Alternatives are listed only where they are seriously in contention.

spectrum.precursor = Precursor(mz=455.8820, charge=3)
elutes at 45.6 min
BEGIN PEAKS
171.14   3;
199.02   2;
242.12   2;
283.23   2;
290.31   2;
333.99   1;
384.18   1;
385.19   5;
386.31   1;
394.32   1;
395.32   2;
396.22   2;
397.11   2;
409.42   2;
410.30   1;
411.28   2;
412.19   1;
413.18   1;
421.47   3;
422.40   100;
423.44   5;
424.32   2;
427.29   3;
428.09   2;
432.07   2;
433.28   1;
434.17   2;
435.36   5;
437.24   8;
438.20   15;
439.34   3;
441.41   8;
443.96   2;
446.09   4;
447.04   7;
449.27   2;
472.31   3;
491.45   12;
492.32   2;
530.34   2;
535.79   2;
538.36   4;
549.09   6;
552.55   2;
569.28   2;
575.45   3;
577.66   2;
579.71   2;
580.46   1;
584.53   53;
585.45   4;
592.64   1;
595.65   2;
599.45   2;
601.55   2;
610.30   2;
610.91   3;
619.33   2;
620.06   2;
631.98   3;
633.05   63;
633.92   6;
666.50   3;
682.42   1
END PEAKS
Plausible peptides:
1) TPADWEKDFEK (prob. 99%)
Elemental formula: C62H88N14O21
Mass error: -0.5 ppm
Matched intensity: 63%
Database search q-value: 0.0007
Protein match: Oligopeptidase F (SAMN02745229_00304, A0A1M5QH76)
Protein positions: 26-36
Organism: Butyrivibrio fibrisolvens
Peak identities:
* 538.36 = y4
* 666.50 = y5
* 491.45 = y7^2
* 549.09 = y8^2
* 584.53 = y9^2
* 633.05 = y10^2
* 422.40 = y10^3
* 385.19 = b4
* 472.31 = b8^2
* 386.31 = b4+i

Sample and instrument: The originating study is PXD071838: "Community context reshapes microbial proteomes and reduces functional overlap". The digestion used trypsin. Method used for fragmentation: CID. Fragments were measured at unit resolution, so match them within 0.5 m/z.